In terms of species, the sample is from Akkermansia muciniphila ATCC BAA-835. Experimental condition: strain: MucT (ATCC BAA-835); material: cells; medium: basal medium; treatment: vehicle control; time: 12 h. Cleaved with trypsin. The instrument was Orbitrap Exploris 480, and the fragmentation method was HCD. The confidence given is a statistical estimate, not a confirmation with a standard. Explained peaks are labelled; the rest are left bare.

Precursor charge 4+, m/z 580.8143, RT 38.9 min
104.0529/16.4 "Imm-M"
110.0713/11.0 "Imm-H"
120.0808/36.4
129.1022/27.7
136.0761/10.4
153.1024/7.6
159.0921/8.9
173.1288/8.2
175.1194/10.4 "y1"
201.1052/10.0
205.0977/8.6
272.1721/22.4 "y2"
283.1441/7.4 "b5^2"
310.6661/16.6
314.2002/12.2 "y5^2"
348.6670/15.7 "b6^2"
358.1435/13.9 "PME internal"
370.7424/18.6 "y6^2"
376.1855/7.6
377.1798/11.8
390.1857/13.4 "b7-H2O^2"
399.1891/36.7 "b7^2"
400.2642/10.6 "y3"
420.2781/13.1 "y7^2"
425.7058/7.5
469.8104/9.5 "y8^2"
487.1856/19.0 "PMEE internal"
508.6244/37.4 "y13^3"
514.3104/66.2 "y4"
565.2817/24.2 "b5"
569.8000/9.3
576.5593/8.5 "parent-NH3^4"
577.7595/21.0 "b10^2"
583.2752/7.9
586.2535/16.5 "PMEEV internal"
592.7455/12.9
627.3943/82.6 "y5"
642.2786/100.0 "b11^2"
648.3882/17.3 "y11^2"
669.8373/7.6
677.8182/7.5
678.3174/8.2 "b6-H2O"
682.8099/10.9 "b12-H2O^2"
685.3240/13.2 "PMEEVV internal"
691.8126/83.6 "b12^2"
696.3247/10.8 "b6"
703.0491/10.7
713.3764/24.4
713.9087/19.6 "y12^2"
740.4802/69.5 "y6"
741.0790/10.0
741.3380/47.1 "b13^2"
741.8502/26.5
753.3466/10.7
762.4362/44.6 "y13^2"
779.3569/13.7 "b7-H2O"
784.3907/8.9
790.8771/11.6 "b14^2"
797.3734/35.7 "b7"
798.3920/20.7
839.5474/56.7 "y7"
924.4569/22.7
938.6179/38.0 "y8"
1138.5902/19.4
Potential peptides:
  VDGRHMTPMEEVVVLLNKPR | 0.99
Molecular formula: C100H170N30O29S2 | Theoretical neutral mass: 2319.2191 Da | Backbone bonds with an ion: 15 of 19 | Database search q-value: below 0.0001 | Protein match: Pseudouridine synthase (Amuc_0242, B2UMD6) | Location: 62-81 | Protein's organism: Akkermansia muciniphila | Neutral mass: 2319.228 Da | Stretches of unproven order: V1-H5